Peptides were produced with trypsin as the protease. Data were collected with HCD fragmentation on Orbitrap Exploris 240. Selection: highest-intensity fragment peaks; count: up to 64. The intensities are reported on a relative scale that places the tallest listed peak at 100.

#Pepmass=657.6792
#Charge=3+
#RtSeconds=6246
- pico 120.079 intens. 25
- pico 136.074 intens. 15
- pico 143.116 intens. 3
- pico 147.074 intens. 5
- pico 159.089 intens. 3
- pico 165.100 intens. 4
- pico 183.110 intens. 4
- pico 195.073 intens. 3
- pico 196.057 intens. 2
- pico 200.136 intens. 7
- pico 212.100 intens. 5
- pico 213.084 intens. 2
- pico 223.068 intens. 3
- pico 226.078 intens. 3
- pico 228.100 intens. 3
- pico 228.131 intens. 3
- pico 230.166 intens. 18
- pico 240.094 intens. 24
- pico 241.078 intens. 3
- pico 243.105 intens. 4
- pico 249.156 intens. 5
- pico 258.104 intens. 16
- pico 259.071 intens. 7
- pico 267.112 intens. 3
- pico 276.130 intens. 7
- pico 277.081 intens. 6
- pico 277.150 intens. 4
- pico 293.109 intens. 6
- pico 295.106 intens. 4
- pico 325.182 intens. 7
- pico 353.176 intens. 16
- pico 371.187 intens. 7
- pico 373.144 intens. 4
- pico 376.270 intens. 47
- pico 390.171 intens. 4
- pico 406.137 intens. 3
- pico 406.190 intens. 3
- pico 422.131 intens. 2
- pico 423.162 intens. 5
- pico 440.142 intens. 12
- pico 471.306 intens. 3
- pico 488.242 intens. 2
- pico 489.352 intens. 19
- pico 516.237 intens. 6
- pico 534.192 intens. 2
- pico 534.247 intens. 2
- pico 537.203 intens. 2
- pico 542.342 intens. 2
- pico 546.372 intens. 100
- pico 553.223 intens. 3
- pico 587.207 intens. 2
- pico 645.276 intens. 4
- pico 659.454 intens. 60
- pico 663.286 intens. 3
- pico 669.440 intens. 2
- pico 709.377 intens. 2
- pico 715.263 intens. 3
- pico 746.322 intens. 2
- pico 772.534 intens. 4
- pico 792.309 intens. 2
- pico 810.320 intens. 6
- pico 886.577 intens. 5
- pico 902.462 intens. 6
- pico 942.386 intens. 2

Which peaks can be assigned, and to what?
376.270: y1 +K(+229.16) | 489.352: y2 +I | 546.372: y3 +G | 659.454: y4 +L | 772.534: y5 +I | 886.577: y6 +N | 258.104: b2 +EQ | 371.187: b3 +L | 534.247: b4 +Y | 663.286: b5 +E | 810.320: b6 +M(+15.99) | 240.094: b2-H2O | 241.078: b2-NH3 | 353.176: b3-H2O | 516.237: b4-H2O | 645.276: b5-H2O | 746.322: b6-CH4SO | 792.309: b6-H2O | 200.136: internal NI-CO | 228.131: internal NI | 243.105: internal QN | 249.156: internal LY-CO | 259.071: internal EM(+15.99)-H2O | 267.112: internal M(+15.99)F-CO | 276.130: internal FQ | 277.081: internal EM(+15.99) | 277.150: internal LY | 293.109: internal YE | 295.106: internal M(+15.99)F | 390.171: internal FQN | 406.190: internal LYE | 422.131: internal YEM(+15.99)-H2O | 423.162: internal M(+15.99)FQ | 440.142: internal YEM(+15.99) | 537.203: internal M(+15.99)FQN | 553.223: internal LYEM(+15.99) | 587.207: internal YEM(+15.99)F | 120.079: imm(F) | 136.074: imm(Y) | 230.166: whole tag

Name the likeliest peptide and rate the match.
EQLYEM(+15.99)FQNILGIK(+229.16)
Reliability: almost certain, 99%

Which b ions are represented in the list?
b2, b3, b4, b5 and b6.

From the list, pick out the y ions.
y1, y2, y3, y4, y5 and y6.

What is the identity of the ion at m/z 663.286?
At m/z 663.286 the ion is b5, which denotes the first 5 residues (EQLYE), charge 1+.

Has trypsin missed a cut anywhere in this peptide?
Zero.